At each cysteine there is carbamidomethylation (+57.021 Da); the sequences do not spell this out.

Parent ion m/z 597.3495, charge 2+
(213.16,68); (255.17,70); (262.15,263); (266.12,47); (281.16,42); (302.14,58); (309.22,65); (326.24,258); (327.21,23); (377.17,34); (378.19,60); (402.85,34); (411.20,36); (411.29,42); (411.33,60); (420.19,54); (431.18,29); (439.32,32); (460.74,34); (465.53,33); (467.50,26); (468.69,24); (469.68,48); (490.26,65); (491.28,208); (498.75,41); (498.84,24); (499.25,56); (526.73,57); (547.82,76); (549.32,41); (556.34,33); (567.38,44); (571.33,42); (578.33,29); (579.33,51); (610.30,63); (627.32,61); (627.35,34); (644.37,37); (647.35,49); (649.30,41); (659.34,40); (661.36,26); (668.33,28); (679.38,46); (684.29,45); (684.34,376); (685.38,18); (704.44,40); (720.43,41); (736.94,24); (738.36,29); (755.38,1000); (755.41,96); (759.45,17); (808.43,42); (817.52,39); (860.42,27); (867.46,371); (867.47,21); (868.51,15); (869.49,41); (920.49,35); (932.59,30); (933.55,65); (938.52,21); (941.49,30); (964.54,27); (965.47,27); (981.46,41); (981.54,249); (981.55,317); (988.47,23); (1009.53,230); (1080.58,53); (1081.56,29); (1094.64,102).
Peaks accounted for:
262.15 → y2+
377.17 → y3+
490.26 → y4+
627.32 → y5+
684.34 → y6+
755.38 → y7+
378.19 → y7++
981.55 → y9+
491.28 → y9++
1094.64 → y10+
547.82 → y10++
213.16 → b2+
326.24 → b3+
439.32 → b4+
567.38 → b6+
704.44 → b7+
817.52 → b8+
610.30 → y5-NH3+
738.36 → y7-NH3+
964.54 → y9-NH3+
411.33 → a4+
266.12 → internal AGH
411.29 → internal IIIA
Call: VIIIAGHIDSR (65%) or VILIAGHIDSR (35%)

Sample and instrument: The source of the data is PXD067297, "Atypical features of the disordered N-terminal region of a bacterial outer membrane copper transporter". Species sampled: Caulobacter vibrioides NA1000. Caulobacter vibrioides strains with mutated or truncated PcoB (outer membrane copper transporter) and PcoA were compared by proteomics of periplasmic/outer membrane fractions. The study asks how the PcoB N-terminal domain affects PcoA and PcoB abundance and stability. Sample conditions: strain: NA1000; medium: PYE. Enzyme used for proteolysis: trypsin. Recorded on timsTOF Pro.